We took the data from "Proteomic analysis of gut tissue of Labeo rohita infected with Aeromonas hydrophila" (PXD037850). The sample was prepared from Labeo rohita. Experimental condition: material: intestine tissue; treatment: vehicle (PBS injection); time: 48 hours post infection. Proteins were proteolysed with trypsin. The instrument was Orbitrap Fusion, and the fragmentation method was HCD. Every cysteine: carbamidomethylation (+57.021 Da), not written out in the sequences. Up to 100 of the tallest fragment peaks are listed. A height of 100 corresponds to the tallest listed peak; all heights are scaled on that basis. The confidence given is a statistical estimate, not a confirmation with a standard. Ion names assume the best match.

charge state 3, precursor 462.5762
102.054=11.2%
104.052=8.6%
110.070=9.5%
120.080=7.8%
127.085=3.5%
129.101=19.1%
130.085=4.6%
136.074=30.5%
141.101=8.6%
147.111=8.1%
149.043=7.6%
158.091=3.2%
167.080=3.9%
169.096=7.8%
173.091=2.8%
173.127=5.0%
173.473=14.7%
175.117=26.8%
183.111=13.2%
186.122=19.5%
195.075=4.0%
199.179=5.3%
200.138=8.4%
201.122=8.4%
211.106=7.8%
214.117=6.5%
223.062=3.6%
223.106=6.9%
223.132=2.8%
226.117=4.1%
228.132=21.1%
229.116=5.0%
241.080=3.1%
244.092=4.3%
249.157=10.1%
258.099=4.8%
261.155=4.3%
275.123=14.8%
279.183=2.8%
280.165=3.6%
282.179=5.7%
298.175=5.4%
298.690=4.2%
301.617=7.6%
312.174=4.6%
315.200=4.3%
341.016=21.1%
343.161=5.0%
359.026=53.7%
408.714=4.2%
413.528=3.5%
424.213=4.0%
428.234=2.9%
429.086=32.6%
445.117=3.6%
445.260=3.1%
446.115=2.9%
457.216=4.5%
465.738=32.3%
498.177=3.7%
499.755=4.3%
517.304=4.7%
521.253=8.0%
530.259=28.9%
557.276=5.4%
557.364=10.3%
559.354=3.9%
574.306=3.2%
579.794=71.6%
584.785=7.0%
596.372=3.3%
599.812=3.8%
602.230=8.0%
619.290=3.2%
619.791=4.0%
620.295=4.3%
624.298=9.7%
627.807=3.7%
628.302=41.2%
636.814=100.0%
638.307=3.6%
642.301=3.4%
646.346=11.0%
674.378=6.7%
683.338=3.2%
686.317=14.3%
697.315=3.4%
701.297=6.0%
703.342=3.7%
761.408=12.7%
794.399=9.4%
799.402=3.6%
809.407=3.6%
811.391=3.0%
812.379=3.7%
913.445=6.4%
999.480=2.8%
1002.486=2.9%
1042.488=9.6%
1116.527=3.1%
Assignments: y1 +R = 175.117, y3 +NR = 445.260, y3++ = 223.132, y4 +E = 574.306, y5 +E = 703.342, y6++ +I = 408.714, y7++ +N = 465.738, y8++ +E = 530.259, y9++ +V = 579.794, y10++ +N = 636.814, b2 +IN = 228.132, y1-NH3 = 158.091, y3-NH3 = 428.234, y4-NH3 = 557.276, y5-NH3 = 686.317, y6-NH3 = 799.402, y7-NH3 = 913.445, y8-NH3 = 1042.488, y8-H2O++ = 521.253, y10-H2O++ = 627.807, y10-NH3++ = 628.302, b2-NH3 = 211.106, b7-H2O = 794.399, a2 = 200.138, internal-NV-CO = 186.122, internal-VE-CO = 201.122, internal-NV = 214.117, internal-VE = 229.116, internal-EN = 244.092, internal-NVE = 343.161, imm E = 102.054
Candidate: INVENIEENRR (high)
Mods: none
Calculated monoisotopic mass: 1384.7059 Da
Mass error: +0.6 ppm
Matched intensity: 48%
Precursor neutral mass: 1384.707 Da